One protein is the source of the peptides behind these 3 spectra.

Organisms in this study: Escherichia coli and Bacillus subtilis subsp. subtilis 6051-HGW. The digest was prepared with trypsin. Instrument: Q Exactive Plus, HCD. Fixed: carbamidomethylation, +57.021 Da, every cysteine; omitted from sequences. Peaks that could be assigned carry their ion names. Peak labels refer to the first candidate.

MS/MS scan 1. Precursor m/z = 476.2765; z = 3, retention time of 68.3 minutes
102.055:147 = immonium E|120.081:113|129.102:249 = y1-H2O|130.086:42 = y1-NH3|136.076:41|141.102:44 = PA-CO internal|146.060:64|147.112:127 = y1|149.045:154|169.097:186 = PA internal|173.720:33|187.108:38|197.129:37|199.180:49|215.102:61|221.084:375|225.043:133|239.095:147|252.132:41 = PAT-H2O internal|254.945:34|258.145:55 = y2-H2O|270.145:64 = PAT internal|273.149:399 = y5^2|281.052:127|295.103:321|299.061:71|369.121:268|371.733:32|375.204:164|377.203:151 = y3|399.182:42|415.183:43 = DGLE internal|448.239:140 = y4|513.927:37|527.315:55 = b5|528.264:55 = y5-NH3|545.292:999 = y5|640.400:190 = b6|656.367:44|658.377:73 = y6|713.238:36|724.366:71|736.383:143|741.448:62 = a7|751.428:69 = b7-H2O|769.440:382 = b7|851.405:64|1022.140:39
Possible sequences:
1) KIIDGLEIPATEK (prob. 99%)

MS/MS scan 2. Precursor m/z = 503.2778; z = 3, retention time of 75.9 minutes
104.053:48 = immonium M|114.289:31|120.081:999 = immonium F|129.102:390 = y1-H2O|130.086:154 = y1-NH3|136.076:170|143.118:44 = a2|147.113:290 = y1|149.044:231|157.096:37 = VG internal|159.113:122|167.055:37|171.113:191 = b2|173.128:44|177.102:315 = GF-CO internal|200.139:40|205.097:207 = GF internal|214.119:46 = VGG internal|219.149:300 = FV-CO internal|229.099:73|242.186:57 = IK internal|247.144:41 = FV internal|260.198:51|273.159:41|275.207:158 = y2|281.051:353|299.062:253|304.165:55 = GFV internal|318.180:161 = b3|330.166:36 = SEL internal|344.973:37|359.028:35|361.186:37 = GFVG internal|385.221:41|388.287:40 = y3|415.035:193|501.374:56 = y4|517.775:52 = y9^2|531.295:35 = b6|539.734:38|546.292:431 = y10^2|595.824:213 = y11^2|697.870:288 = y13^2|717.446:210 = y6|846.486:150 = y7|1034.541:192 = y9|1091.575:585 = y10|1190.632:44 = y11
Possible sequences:
1) IGFVGGMESELIKK (prob. 99%)

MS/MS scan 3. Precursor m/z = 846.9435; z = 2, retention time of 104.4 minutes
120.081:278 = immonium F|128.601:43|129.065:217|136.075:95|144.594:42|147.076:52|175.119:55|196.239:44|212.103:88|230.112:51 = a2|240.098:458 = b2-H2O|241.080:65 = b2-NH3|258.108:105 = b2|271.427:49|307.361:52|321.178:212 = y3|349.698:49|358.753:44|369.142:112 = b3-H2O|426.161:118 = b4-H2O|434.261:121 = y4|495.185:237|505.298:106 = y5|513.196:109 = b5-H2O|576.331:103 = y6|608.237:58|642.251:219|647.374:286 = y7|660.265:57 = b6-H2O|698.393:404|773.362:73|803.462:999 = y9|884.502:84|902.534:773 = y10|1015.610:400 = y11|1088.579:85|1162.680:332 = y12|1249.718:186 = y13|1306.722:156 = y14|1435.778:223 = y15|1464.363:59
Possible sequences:
1) EQEGSFLVGVAAALSSK (prob. 99%)

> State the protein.
ABC transporter guanosine-binding protein NupN (nupN, O05252, Bacillus subtilis).

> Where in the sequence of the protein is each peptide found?
EQEGSFLVGVAAALSSK (147-163), IGFVGGMESELIKK (167-180), KIIDGLEIPATEK (339-351).

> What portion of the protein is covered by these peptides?
The peptides cover 44 of the 359 residues, i.e. 12%.